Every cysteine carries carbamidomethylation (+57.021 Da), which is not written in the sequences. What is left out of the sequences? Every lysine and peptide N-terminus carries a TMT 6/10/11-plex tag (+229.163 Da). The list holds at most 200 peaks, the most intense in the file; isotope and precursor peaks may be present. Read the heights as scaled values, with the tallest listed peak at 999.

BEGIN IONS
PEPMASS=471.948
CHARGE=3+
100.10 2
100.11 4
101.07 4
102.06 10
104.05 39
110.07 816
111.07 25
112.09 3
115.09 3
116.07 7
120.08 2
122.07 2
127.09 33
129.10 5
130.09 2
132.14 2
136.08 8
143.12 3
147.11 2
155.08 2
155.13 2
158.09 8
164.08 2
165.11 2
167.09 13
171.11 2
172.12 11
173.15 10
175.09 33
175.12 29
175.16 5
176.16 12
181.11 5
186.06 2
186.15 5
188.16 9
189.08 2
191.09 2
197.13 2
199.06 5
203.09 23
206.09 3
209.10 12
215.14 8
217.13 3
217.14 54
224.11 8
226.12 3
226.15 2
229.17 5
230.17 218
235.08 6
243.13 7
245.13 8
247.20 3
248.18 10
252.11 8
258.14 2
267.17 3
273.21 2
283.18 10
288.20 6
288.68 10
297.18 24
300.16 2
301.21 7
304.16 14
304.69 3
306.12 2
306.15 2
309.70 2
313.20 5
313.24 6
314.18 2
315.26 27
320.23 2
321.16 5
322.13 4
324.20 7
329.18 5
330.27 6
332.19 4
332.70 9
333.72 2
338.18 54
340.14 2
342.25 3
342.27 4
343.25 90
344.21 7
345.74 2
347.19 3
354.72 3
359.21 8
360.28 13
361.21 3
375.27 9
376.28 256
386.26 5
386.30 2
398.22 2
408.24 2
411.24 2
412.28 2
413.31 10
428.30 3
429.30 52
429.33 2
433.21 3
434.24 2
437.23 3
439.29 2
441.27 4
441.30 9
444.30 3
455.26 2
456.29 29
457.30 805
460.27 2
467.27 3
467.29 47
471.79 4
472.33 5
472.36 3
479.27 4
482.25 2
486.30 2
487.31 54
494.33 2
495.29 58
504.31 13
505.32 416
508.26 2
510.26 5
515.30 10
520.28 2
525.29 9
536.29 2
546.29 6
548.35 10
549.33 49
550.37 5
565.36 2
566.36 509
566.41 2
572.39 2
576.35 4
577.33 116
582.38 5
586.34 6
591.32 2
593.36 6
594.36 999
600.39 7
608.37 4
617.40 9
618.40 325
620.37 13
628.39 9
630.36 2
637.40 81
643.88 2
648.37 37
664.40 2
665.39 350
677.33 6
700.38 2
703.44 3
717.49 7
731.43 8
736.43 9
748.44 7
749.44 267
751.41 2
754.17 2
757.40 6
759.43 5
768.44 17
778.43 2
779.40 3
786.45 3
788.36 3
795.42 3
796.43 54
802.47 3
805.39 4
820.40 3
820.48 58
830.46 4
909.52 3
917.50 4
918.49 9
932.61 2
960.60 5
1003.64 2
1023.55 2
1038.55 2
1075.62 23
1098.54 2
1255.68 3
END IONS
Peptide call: INHAMIEK, very high
Modified residues: only the fixed ones
Molecular formula: C57[13C]8H110N14[15N]2O16S
Calculated mass: 1412.8216 Da
Share of listed intensity explained: 86%
Backbone bonds with an ion: 7 of 7
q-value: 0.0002
Precursor neutral mass: 1412.822 Da
Stretches of unproven order: none
Annotation: 376.28 (y(1)); 505.32 (y(2)); 618.40 (y(3)); 309.70 (y(3)^2); 749.44 (y(4)); 820.48 (y(5)); 479.27 (y(6)^2); 536.29 (y(7)^2); 343.25 (b(1)); 457.30 (b(2)); 594.36 (b(3)); 665.39 (b(4)); 796.43 (b(5)); 909.52 (b(6)); 455.26 (b(6)^2); 487.31 (y(2)-H2O); 600.39 (y(3)-H2O); 731.43 (y(4)-H2O); 802.47 (y(5)-H2O); 439.29 (b(2)-H2O); 576.35 (b(3)-H2O); 577.33 (b(3)-NH3); 288.68 (b(3)-H2O^2); 648.37 (b(4)-NH3); 324.20 (b(4)-H2O^2); 778.43 (b(5)-H2O); 779.40 (b(5)-NH3); 315.26 (a(1)); 429.30 (a(2)); 566.36 (a(3)); 637.40 (a(4)); 768.44 (a(5)); 175.09 (int(AM-CO)); 181.11 (int(HA-CO)); 203.09 (int(AM)); 209.10 (int(HA)); 215.14 (int(IE-CO)); 217.14 (int(MI-CO)); 224.11 (int(NH-CO)); 243.13 (int(IE)); 245.13 (int(MI)); 252.11 (int(NH)); 340.14 (int(HAM)); 102.06 (immonium E); 104.05 (immonium M); 110.07 (immonium H); 230.17 (cleaved tag); 111.07 (immonium H+i)

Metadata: The sample was taken from Staphylococcus aureus. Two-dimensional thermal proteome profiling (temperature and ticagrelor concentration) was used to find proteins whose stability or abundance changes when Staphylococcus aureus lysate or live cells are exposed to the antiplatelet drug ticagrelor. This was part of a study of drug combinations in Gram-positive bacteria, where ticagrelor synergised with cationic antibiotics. Recorded for this sample: tmt mix: ticagrelor doses and temperatures (2D thermal proteome profiling). Digestion enzyme: trypsin. Spectra were acquired on Q Exactive.